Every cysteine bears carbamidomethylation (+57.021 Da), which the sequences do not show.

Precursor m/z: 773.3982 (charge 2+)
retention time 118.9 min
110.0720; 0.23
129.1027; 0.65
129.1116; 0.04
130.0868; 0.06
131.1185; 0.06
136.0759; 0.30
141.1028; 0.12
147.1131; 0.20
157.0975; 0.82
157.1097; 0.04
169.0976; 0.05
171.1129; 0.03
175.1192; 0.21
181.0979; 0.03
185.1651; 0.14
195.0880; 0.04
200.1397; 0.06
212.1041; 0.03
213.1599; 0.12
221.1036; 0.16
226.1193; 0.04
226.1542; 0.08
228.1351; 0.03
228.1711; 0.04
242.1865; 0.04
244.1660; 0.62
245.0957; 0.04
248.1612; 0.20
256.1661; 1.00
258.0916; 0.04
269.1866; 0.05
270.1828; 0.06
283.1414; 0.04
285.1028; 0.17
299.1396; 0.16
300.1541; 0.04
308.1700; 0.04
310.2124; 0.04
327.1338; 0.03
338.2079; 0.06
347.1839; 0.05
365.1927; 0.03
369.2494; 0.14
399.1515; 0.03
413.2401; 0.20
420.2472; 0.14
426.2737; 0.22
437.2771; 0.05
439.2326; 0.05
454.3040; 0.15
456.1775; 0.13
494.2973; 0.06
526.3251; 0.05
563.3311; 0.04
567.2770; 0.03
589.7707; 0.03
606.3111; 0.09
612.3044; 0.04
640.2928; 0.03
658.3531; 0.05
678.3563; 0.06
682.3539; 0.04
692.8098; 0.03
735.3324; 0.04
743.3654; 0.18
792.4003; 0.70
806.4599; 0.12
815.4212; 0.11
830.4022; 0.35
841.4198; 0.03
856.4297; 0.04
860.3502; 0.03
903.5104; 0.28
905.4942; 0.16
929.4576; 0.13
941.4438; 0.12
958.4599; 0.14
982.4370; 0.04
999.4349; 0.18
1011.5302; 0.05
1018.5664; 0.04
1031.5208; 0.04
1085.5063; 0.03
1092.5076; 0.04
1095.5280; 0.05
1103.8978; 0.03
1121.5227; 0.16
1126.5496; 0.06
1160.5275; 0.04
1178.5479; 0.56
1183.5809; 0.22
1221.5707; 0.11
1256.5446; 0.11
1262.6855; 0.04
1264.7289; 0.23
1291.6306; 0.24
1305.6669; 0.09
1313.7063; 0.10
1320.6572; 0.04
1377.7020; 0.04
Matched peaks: 147.1131 y1 +K, 248.1612 y2 +T, 420.2472 y4 +TA, 606.3111 y6 +AD, 743.3654 y7 +H, 830.4022 y8 +S, 958.4599 y9 +Q, 1121.5227 y10 +Y, 1178.5479 y11 +G, 589.7707 y11^2+, 1291.6306 y12 +I, 1011.5302 b9, 1126.5496 b10 +D, 129.1027 y1-18, 130.0868 y1-17, 1160.5275 y11-18, 270.1828 int. VIG, 110.0720 imm. H, 136.0759 imm. Y
Top hit: (+42.01)-IVIGYQSHADTATK (prob. 0.99)
Modifications: acetylation on the N-terminus
Formula: C68H108N18O23
Theoretical neutral mass: 1544.7835 Da
Intensity explained: 29%
Backbone bonds with an ion: 11 of 13
Source protein: Eukaryotic translation initiation factor 4E (EIF4E, P06730)
Measured neutral mass: 1544.782 Da

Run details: The specimen is from Homo sapiens. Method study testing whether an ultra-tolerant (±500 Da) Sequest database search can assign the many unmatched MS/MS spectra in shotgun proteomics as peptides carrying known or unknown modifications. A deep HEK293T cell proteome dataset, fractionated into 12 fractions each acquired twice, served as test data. Recorded for this sample: strain: HEK293T; material: cells; method: Q Exactive, data-dependent MS/MS. The protein sample was treated with trypsin for digestion. The technique used to fragment the peptides was HCD.